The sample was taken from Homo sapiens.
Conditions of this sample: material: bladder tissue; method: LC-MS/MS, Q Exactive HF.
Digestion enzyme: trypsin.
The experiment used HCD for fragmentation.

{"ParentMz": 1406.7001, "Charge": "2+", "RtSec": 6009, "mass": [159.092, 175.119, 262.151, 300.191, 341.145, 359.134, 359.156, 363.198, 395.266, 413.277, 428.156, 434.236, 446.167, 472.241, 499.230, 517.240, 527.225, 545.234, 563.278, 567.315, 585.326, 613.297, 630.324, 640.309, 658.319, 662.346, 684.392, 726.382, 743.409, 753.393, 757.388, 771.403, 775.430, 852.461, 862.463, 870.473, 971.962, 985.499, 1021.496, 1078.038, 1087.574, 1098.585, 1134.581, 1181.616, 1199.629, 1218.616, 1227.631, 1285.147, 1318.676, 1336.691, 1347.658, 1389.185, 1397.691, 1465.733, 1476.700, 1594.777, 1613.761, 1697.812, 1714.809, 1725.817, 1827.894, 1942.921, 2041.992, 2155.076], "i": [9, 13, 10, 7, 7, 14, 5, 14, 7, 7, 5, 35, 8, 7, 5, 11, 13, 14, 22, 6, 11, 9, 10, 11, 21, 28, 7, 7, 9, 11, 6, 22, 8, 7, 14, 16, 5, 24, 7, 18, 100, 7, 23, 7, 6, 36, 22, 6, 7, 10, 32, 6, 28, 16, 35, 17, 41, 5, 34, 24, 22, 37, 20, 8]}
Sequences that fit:
#1 GWDSVLLVDLTHEEMPQSIVEATSR, probability 55%
#2 WGDSVLLVDLTHEEMPQSIVEATSR, probability 20%
The order of two neighbouring residues is in doubt.
Measured neutral mass: 2811.386 Da
Assigned peaks (first sequence): Imm-W (159.092), y1 (175.119), y2 (262.151), SVL internal (300.191), b3 (359.134), y3 (363.198), SVLL internal (413.277), b4-H2O (428.156), y4 (434.236), b4 (446.167), a5 (517.240), b5-H2O (527.225), b5 (545.234), y5 (563.278), a6 (630.324), b6-H2O (640.309), b6 (658.319), y6 (662.346), a7 (743.409), b7-H2O (753.393), b7 (771.403), y7 (775.430), b8-H2O (852.461), y8 (862.463), b8 (870.473), y17 2+ (971.962), b9 (985.499), y18 2+ (1021.496), y19 2+ (1078.038), y10 (1087.574), b10 (1098.585), y20 2+ (1134.581), b11-H2O (1181.616), b11 (1199.629), y11 (1218.616), y22 2+ (1227.631), y23 2+ (1285.147), b12-H2O (1318.676), b12 (1336.691), y12 (1347.658), precursor-H2O 2+ (1397.691), b13 (1465.733), y13 (1476.700), b14 (1594.777), y14 (1613.761), a15 (1697.812), y15 (1714.809), b15 (1725.817), y16 (1827.894), y17 (1942.921), y18 (2041.992), y19 (2155.076)